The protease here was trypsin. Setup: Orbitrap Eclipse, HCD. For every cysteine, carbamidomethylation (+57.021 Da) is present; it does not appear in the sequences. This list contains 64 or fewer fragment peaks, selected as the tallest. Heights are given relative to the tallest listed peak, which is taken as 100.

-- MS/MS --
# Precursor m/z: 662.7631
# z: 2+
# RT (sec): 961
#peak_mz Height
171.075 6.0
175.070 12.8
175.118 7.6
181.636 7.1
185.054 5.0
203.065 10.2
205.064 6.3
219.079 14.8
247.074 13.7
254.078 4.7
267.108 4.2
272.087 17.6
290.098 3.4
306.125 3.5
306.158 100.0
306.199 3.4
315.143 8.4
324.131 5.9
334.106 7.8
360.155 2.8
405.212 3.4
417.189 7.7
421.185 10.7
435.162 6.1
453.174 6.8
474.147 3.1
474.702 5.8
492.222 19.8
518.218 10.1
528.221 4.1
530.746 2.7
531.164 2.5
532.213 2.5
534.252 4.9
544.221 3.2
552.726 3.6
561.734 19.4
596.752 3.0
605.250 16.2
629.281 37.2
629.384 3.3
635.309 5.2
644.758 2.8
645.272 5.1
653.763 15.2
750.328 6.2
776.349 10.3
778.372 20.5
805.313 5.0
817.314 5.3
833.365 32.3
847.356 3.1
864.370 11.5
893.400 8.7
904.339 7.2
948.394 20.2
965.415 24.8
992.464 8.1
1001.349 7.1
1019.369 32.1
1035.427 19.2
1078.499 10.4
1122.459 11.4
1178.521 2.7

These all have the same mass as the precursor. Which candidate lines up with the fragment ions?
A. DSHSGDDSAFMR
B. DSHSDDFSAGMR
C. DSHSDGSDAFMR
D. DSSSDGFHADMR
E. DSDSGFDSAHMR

It's D: DSSSDGFHADMR.

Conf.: 0.99
Peak labels: y1 (175.118) | y2 (306.158) | y3 (421.185) | y4 (492.222) | y5 (629.281) | y6 (776.349) | y7 (833.365) | y7²⁺ (417.189) | y8 (948.394) | y8²⁺ (474.702) | y9 (1035.427) | y9²⁺ (518.218) | y10 (1122.459) | y10²⁺ (561.734) | y11²⁺ (605.250) | b2 (203.065) | b3 (290.098) | b9 (904.339) | b10 (1019.369) | y10-H2O²⁺ (552.726) | b2-H2O (185.054) | b3-H2O (272.087) | b5-H2O (474.147) | b6-H2O (531.164) | b10-H2O (1001.349) | a2 (175.070) | precursor-H2O²⁺ (653.763) | internal DM-CO (219.079) | internal DM (247.074) | internal HAD (324.131)